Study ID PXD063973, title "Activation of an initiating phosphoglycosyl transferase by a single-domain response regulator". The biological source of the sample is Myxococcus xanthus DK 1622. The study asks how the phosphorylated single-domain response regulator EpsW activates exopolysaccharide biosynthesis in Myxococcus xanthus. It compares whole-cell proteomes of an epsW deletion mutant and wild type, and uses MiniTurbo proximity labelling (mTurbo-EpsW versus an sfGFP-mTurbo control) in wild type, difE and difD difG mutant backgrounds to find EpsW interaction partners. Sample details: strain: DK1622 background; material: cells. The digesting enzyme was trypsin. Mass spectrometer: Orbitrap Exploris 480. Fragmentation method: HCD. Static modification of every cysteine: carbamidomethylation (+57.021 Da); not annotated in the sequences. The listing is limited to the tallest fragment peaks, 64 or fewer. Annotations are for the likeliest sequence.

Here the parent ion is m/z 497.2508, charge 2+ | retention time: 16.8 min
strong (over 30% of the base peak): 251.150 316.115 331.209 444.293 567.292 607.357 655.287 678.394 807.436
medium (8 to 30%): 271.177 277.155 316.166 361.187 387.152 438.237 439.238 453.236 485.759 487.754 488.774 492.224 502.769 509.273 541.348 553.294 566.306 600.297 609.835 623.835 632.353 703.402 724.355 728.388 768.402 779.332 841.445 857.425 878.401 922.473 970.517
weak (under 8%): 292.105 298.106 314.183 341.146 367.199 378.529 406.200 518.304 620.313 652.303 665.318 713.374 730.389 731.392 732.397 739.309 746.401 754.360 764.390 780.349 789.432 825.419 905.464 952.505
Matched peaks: 331.209 (y3 +VGR), 444.293 (y4 +L), 607.357 (y5 +Y), 678.394 (y6 +A), 807.436 (y7 +E), 922.473 (y8 +D), 316.115 (b3 +ADE), 387.152 (b4 +A), 314.183 (y3-NH3), 789.432 (y7-H2O), 298.106 (b3-H2O)
First choice: ADEAYLVGR, 90%
PTMs: none; Backbone bonds with an ion: 6 of 8; Species: Myxococcus xanthus; Neutral mass: 992.487 Da
Apparently also in the isolation window: MKDGGYSVYMEGR, charge 3, m/z 498.22; its peaks: 492.224 (y4), 655.287 (y5), 739.309 (b7), 754.360 (y6)